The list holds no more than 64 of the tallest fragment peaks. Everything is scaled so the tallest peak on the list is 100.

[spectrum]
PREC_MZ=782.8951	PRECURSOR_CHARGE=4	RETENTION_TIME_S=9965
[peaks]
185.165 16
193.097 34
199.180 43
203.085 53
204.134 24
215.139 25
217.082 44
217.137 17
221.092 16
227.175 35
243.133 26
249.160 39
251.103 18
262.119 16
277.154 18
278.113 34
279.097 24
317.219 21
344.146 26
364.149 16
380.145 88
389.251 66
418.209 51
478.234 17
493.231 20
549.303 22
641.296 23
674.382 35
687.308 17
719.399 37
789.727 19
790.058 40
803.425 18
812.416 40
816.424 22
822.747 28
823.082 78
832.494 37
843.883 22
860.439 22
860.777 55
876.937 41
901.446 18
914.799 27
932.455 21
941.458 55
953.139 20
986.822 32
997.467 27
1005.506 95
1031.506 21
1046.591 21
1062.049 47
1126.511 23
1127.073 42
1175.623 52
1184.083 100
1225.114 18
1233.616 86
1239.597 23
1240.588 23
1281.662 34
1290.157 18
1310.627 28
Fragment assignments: 389.25 (y3 +TLR) | 674.38 (y6 +GLD) | 803.43 (y7 +E) | 1281.66 (y11) | 812.42 (y14++ +GER) | 876.94 (y15++ +E) | 941.46 (y16++ +E) | 1005.51 (y17++ +K) | 1062.05 (y18++ +I) | 1184.08 (y20++ +DE) | 789.73 (y20+++) | 1233.62 (y21++ +V) | 822.75 (y21+++) | 1290.16 (y22++ +I) | 860.44 (y22+++) | 914.80 (y23+++ +Y) | 953.14 (y24+++ +D) | 986.82 (y25+++ +T) | 932.46 (y16-H2O++) | 1225.11 (y21-NH3++) | 344.15 (internal VDE) | 380.15 (internal TDY) | 493.23 (internal TDYI) | 790.06 (y20+++ M+1) | 823.08 (y21+++ M+1) | 860.78 (y22+++ M+1)
Leading candidate: AVTDYIVDEIKEEGERPMHIEGLDTLR
Match confidence: 0.99
Other contenders: -
Modifications: none | Calculated mass: 3127.5496 Da | Precursor mass error: +0.5 ppm | Matched intensity: 52% | Source protein: Ribosomal silencing factor RsfS (rsfS, Q8KG28)
Apparently also in the isolation window: AMLESIGYHEVGMDHFAIEGDALYEAMK [z=4] - 203.09 (b2) | 478.23 (y4) | 641.30 (y5) | 997.47 (y9) | 1126.51 (y10) | 1239.60 (y11) | 1310.63 (y12)

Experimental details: Organism of origin: Chlorobaculum tepidum TLS. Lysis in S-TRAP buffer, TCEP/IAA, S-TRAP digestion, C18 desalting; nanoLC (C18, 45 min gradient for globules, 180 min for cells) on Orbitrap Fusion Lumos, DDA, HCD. The sample was digested using trypsin. Peptide fragmentation: HCD.